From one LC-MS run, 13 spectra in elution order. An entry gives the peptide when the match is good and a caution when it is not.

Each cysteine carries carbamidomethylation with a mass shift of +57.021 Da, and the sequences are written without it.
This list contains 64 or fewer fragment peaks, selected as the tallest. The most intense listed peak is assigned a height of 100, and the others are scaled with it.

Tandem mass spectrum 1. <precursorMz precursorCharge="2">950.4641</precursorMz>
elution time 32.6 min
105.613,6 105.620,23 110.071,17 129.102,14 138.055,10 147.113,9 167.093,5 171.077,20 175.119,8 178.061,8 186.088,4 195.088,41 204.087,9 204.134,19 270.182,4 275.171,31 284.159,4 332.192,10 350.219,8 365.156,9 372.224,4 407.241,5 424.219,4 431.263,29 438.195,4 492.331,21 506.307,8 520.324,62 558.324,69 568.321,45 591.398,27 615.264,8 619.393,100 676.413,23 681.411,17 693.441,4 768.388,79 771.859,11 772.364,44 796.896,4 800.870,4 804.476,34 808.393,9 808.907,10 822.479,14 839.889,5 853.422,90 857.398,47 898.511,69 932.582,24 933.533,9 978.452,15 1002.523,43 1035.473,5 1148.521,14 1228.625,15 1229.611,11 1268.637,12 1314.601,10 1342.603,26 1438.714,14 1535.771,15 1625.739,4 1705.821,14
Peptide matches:
#1 GHP[Oxidation]GPP[Oxidation]GP[Oxidation]P[Oxidation]GEQGLP[Oxidation]GLAGK - medium, 75%
Explained peaks: 147.113 is y1 | 204.134 is y2 | 275.171 is y3 | 558.324 is y6 | 1268.637 is y13 | 1438.714 is y15 | 1535.771 is y16 | 768.388 is y16^2 | 796.896 is y17^2 | 853.422 is y18^2 | 195.088 is b2 | 365.156 is b4 | 615.264 is b13^2 | 1342.603 is b14 | 129.102 is y1-18 | 839.889 is b18-18^2 | 167.093 is a2 | 1314.601 is a14 | 284.159 is internal-GLP[Oxidation] | 438.195 is internal-P[Oxidation]GPP[Oxidation]G | 110.071 is immonium H

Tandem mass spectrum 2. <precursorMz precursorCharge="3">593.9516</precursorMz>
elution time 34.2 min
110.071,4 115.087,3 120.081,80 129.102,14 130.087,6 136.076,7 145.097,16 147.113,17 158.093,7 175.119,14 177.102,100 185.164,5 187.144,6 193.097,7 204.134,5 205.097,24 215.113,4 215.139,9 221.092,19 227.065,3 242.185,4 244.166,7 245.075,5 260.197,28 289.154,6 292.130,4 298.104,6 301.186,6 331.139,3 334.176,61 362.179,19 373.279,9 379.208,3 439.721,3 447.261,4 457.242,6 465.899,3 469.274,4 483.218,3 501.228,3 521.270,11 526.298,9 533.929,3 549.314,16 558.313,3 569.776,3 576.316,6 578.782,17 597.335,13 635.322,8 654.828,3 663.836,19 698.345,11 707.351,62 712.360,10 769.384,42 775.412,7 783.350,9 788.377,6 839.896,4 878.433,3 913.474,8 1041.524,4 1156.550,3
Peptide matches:
#1 GEVGQ[Deamidated]IGPRGEDGPEGPK - low, 50%
#2 EDAANNYARGHYTIGK - very low, 20%
#3 GEVGQIGPRGEDGPEGPK with an M+1 precursor - very low, 5%
Explained peaks for the first candidate: 147.113 is y1 | 244.166 is y2 | 301.186 is y3 | 569.776 is y11^2 | 654.828 is y13^2 | 129.102 is y1-18 | 130.087 is y1-17 | 878.433 is b9-17 | 439.721 is b9-17^2

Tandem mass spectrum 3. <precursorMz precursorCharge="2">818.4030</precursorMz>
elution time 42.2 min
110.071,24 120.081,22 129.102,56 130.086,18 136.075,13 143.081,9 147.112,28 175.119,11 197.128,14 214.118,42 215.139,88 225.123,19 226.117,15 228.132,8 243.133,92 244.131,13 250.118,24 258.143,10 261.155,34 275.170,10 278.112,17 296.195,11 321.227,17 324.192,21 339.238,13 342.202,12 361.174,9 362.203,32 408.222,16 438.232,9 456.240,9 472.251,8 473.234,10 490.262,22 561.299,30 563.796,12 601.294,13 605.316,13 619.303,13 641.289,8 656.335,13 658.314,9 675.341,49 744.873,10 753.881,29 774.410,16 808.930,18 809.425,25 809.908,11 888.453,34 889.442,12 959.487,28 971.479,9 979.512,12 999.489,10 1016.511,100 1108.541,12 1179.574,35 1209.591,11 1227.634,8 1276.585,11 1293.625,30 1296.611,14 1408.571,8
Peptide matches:
#1 ELVNYGANVNAQSQK with an M+1 precursor - fairly high, 90%
Elemental formula: C69H111N21O25
Backbone bonds with an ion: 13 of 14
Explained peaks: 147.112 is y1 | 275.170 is y2 | 362.203 is y3 | 490.262 is y4 | 561.299 is y5 | 675.341 is y6 | 774.410 is y7 | 888.453 is y8 | 959.487 is y9 | 1016.511 is y10 | 1179.574 is y11 | 1293.625 is y12 | 243.133 is b2 | 342.202 is b3 | 456.240 is b4 | 619.303 is b5 | 129.102 is y1-18 | 130.086 is y1-17 | 258.143 is y2-17 | 472.251 is y4-18 | 473.234 is y4-17 | 999.489 is y10-17 | 1276.585 is y12-17 | 744.873 is y14-17^2 | 225.123 is b2-18 | 324.192 is b3-18 | 438.232 is b4-18 | 601.294 is b5-18 | 658.314 is b6-18 | 215.139 is a2 | 214.118 is internal-VN | 250.118 is internal-NY-28 | 278.112 is internal-NY | 136.075 is immonium Y

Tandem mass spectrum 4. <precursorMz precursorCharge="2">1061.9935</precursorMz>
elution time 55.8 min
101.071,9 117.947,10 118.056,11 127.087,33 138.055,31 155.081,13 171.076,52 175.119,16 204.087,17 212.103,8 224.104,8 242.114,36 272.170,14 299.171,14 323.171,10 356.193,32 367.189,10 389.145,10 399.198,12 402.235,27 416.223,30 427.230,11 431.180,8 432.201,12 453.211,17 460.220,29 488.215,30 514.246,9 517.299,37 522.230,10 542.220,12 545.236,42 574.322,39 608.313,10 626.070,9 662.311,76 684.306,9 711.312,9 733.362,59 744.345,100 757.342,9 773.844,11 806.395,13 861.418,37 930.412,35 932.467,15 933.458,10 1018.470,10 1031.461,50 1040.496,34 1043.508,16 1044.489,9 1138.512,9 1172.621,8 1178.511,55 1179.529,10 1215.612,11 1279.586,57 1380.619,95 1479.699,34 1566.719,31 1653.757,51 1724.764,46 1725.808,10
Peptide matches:
#1 GPSRASSVTTFTGEPNTCPR with an M+1 precursor - fairly high, 90%
Elemental formula: C87H140N28O32S
Backbone bonds with an ion: 15 of 19
Explained peaks: 175.119 is y1 | 272.170 is y2 | 432.201 is y3 | 744.345 is y6 | 930.412 is y8 | 1031.461 is y9 | 1178.511 is y10 | 1279.586 is y11 | 1380.619 is y12 | 1479.699 is y13 | 1566.719 is y14 | 1653.757 is y15 | 1724.764 is y16 | 155.081 is b2 | 242.114 is b3 | 224.104 is b3-18 | 127.087 is a2 | 212.103 is internal-PN

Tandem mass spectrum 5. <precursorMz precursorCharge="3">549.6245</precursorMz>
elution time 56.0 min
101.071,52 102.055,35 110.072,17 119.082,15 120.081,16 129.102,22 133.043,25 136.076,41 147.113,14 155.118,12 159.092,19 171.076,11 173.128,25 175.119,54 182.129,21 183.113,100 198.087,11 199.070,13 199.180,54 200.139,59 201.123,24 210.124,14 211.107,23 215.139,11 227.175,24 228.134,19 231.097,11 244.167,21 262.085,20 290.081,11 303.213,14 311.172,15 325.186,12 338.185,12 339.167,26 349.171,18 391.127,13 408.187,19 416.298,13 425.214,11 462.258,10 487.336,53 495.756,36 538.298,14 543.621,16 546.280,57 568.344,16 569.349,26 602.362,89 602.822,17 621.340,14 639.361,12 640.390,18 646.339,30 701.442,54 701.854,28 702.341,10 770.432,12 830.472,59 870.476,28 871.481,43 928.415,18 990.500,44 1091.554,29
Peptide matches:
#1 TNARLTCLGVWLDK - low, 45%
Explained peaks: 147.113 is y1 | 830.472 is y7 | 990.500 is y8 | 495.756 is y8^2 | 1091.554 is y9 | 546.280 is y9^2 | 602.822 is y10^2 | 129.102 is y1-18 | 198.087 is b2-18 | 199.070 is b2-17 | 639.361 is b6-18 | 543.621 is precursor-18^3 | 133.043 is immonium C(cam) | 159.092 is immonium W

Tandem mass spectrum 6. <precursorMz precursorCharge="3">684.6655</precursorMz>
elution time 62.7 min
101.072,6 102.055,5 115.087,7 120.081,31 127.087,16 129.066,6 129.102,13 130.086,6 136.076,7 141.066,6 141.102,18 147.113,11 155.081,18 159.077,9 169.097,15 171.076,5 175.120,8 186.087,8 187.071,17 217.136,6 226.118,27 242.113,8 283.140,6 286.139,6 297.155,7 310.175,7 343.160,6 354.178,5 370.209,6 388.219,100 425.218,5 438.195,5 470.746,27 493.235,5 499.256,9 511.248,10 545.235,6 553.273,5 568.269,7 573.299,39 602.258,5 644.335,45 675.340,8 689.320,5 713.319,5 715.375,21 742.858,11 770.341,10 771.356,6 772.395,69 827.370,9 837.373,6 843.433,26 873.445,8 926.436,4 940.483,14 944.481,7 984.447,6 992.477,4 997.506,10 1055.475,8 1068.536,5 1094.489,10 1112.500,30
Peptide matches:
#1 QGAQWAALCDSSSARSSLR with an M+1 precursor - very low, 30%
#2 DGLGSDNIGSRMLQAM[Oxidation]GWK - very low, 10%
More than one sequence is compatible with the scan.
Explained peaks for the first candidate: 175.120 is y1 | 186.087 is b2 | 101.072 is a1

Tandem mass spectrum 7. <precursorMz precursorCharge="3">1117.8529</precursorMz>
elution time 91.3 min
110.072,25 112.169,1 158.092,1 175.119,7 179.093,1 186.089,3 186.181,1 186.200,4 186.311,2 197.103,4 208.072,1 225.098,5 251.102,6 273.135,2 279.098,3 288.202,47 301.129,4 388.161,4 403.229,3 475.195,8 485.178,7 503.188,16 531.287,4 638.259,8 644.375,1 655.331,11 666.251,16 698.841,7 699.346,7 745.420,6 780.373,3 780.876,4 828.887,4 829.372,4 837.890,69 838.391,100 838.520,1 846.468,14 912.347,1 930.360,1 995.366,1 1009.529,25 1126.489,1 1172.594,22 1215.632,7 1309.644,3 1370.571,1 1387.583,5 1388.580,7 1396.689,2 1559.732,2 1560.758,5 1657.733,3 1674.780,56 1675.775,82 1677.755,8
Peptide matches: none found

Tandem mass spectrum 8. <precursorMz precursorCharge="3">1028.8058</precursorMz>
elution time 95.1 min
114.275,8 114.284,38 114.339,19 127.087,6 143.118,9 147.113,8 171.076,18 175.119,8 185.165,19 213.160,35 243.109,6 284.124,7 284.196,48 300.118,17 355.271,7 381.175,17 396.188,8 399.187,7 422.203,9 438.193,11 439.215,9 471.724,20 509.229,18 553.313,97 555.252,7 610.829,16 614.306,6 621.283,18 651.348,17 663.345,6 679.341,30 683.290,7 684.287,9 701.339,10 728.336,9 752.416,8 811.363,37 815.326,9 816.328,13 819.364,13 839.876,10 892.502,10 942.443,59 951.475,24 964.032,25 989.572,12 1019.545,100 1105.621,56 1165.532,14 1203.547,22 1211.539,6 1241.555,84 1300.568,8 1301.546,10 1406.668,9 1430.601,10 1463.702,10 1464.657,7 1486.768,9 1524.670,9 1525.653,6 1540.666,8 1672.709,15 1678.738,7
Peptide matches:
#1 GLP[Oxidation]GPP[Oxidation]GAP[Oxidation]GPQGFQGPPGEP[Oxidation]GEP[Oxidation]GASGPMGPR - very low, 30%
Explained peaks: 175.119 is y1 | 614.306 is y6 | 701.339 is y7 | 942.443 is y10 | 471.724 is y10^2 | 1241.555 is y13 | 621.283 is y13^2 | 1524.670 is y16 | 811.363 is y17^2 | 1678.738 is y18 | 839.876 is y18^2 | 1203.547 is y25^2 | 679.341 is b8 | 1406.668 is b15 | 143.118 is a2 | 651.348 is a8 | 284.124 is internal-PGE | 300.118 is internal-GEP[Oxidation] | 381.175 is internal-P[Oxidation]GPP[Oxidation] | 396.188 is internal-P[Oxidation]GPQ

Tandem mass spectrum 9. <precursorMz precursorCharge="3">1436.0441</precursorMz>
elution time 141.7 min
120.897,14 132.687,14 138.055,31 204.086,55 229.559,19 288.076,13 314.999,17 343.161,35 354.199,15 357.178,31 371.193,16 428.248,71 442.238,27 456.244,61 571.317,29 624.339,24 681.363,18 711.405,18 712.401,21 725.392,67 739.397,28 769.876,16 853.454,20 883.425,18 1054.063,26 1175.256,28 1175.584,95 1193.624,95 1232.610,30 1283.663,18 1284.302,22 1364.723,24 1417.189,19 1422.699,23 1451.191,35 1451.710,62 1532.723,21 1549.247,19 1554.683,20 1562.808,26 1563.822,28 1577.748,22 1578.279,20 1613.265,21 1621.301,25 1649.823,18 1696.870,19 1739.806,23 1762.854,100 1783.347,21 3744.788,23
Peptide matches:
#1 VQLGVLQSMNAFFQGLM[Oxidation]LLEEEHADPEALAEILLETCK with an M+3 precursor - very low, 15%
#2 VQLGVLQSM[Oxidation]NAFFQGLMLLEEEHADPEALAEILLETCK with an M+3 precursor - very low, 10%
#3 M[Oxidation]DGLEEAHGMSAAMGPEPVVQSVRGAGTQPGPLLKKPYQPR with an M+3 precursor - very low, 10%
#4 VQ[Deamidated]LGVLQSMNAFFQGLM[Oxidation]LLEEEHADPEALAEILLETCK with an M+2 precursor - very low, 10%
Explained peaks for the first candidate: 1739.806 is y30^2 | 1783.347 is y31^2 | 1563.822 is b14 | 1649.823 is b30^2 | 1549.247 is b28-17^2

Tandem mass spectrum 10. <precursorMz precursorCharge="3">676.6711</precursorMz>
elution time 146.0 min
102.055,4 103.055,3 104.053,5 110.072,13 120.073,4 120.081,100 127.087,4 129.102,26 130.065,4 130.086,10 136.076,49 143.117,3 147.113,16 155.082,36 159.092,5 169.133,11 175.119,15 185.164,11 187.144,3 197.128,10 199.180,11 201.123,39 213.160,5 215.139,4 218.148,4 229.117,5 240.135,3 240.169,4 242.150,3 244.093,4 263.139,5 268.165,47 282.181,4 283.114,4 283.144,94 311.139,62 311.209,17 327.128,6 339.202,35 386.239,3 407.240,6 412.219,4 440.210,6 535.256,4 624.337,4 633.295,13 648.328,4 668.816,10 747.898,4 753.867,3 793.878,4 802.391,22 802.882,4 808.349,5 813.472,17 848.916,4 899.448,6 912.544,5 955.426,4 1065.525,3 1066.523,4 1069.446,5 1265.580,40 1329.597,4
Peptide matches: none found

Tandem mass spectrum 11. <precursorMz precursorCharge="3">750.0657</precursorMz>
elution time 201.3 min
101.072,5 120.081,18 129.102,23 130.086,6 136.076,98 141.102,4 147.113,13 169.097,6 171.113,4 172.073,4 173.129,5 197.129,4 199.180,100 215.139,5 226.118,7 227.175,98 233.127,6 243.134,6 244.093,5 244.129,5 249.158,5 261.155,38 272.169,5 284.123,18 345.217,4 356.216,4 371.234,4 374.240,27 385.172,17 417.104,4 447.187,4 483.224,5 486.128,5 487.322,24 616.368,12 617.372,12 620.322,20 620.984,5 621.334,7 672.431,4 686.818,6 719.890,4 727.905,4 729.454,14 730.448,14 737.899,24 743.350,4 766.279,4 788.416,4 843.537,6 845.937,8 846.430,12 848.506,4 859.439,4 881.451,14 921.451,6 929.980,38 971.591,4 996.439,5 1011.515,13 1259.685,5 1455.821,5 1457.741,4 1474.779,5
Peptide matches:
#1 LLYPADTPVGNDQLLEILNK plus a sodium ion in place of a proton (+21.982 Da), site not determined - fairly high, 90%
Explained peaks: 147.113 is y1 | 261.155 is y2 | 374.240 is y3 | 487.322 is y4 | 616.368 is y5 | 729.454 is y6 | 1474.779 is y13 | 737.899 is y13^2 | 788.416 is y14^2 | 845.937 is y15^2 | 881.451 is y16^2 | 929.980 is y17^2 | 620.322 is y17^3 | 1011.515 is y18^2 | 227.175 is b2 | 129.102 is y1-18 | 130.086 is y1-17 | 244.129 is y2-17 | 1457.741 is y13-17 | 199.180 is a2 | 141.102 is internal-PA-28 | 169.097 is internal-PA | 172.073 is internal-GN | 197.129 is internal-PV | 215.139 is internal-LE-28 | 243.134 is internal-LE | 284.123 is internal-PAD | 356.216 is internal-LLE | 385.172 is internal-PADT | 447.187 is internal-YPAD | 101.072 is immonium Q | 136.076 is immonium Y

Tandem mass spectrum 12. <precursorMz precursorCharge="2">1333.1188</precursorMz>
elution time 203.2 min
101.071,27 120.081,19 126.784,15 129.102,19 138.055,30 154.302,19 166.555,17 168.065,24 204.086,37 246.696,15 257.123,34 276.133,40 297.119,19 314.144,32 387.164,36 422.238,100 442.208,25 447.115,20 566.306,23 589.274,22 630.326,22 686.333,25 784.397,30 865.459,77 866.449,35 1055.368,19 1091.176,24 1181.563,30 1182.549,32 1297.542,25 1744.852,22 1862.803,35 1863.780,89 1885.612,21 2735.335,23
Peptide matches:
#1 YRVETCCVIGNYYSLRSQHEK with an M+3 precursor - very low, 25%
#2 YRVETCCVIGNYYSLRSQ[Deamidated]HEK with an M+2 precursor - very low, 20%
#3 YRVETCCVIGN[Deamidated]YYSLRSQHEK with an M+2 precursor - very low, 15%
A deamidated peptide is hard to tell from a heavier isotope of the unmodified one.
Explained peaks for the first candidate: 784.397 is y6 | 1181.563 is b9 | 129.102 is y1-18 | 101.071 is immonium Q

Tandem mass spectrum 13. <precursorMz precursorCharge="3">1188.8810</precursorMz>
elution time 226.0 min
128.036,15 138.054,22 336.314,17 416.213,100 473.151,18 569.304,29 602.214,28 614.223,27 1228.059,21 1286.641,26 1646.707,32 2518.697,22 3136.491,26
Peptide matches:
#1 GFFQPCYGLLDPLPFYESCYLDGCYSHKK with an M+3 precursor - low, 55%
#2 DKNNMQHRYIELFLNSTPGGGSGM[Oxidation]GGSGMGGYGR with an M+3 precursor - very low, 15%
More than one sequence is compatible with the scan.
Explained peaks for the first candidate: 1646.707 is y13

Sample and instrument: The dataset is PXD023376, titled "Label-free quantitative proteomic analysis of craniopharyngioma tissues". The sample analysed here came from Homo sapiens. The sample: material: tumor tissue; clinical group: adamantinomatous craniopharyngioma. The proteins had been digested by trypsin. MS/MS on Q Exactive Plus, fragmentation by HCD.